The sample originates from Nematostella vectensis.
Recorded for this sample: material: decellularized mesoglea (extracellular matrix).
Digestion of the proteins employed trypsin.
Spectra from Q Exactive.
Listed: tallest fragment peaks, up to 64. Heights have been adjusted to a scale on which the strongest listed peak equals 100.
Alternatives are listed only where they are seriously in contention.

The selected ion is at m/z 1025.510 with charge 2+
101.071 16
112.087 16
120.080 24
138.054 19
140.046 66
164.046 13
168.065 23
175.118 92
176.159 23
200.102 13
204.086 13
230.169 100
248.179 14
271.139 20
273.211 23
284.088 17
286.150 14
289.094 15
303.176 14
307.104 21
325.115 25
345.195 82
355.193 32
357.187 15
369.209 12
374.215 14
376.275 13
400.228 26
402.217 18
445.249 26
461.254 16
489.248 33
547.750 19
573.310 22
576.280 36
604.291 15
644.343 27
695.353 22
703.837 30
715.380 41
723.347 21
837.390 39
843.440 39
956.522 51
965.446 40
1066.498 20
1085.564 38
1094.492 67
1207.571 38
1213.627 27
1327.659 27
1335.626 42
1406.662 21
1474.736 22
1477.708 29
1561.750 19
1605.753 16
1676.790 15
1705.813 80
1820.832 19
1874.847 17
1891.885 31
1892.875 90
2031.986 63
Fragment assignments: 230.169: tag ion | 175.118: y1 | 345.195: b1 | 1705.813: y16 | 1094.492: b8 | 956.522: y9 | 1335.626: b10 | 715.380: y7 | 965.446: b7 | 837.390: b6 | 843.440: y8 | 1085.564: y10 | 1207.571: b9 | 576.280: b4 | 489.248: b3 | 1477.708: b12 | 1213.627: y11 | 644.343: y6 | 1327.659: y12 | 445.249: y4 | 120.080: Imm-F | 695.353: a5 | 1474.736: y13 | 573.310: y5 | 723.347: b5 | 1406.662: b11 | 1066.498: a8 | 271.139: internal-QAA | 1561.750: y14 | 402.217: b2 | 1605.753: b13 | 101.071: Imm-Q | 461.254: a3 | 112.087: Imm-R-17 | 1676.790: b14 | 357.187: y3-17 | 374.215: y3 | 303.176: y2 | 286.150: y2-17 | 200.102: internal-QA
Top hit: [TMT6plex]-DGSSFNQELQAAQAAQR (confidence 99%)
Modifications: a TMT 6/10/11-plex tag on the N-terminus
Calculated monoisotopic mass: 2049.0078 Da
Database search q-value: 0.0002
Protein match: Uncharacterized protein (NEMVEDRAFT_v1g86498, A7RM22)
Precursor neutral mass: 2049.005 Da
Order taken from the database: none